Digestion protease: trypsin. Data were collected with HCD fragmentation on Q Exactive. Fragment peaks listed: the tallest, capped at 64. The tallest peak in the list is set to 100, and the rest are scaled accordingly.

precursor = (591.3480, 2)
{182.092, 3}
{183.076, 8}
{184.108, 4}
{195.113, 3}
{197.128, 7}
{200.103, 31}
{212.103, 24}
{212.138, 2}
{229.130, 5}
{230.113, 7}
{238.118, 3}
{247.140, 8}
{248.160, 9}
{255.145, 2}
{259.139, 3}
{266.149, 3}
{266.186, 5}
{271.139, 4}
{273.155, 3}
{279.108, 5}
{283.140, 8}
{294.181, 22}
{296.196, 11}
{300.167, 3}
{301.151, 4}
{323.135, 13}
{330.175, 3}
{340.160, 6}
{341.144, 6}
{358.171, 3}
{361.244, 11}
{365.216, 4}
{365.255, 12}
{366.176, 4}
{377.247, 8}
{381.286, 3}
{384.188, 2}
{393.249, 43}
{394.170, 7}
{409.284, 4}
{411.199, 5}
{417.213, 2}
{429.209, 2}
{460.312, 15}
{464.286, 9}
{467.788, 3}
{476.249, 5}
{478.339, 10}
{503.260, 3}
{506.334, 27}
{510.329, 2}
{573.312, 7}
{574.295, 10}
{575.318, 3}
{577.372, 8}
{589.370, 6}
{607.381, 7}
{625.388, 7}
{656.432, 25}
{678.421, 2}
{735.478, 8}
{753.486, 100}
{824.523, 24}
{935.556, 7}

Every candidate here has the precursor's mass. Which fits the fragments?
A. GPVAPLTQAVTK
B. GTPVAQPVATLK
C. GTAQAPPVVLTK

It's C: GTAQAPPVVLTK. b and y ion matches: 1 for A, 1 for B and 10 for C.

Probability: 99%
Annotated peaks: 195.113 (internal PP); 197.128 (internal PV); 200.103 (internal AQ); 212.103 (b3-18); 230.113 (b3); 248.160 (y2); 266.149 (internal APP); 271.139 (internal AQA); 283.140 (internal TAQ-18); 294.181 (internal PPV); 296.196 (internal PVV); 301.151 (internal TAQ); 330.175 (a4); 340.160 (b4-18); 341.144 (b4-17); 358.171 (b4); 361.244 (y3); 365.216 (internal APPV); 377.247 (y7^2); 393.249 (internal PPVV); 409.284 (internal PVVL); 411.199 (b5-18); 429.209 (b5); 460.312 (y4); 467.788 (y9-18^2); 506.334 (internal PPVVL); 510.329 (internal PVVLT); 607.381 (internal PPVVLT); 656.432 (y6); 735.478 (y7-18); 753.486 (y7); 824.523 (y8); 935.556 (y9-17)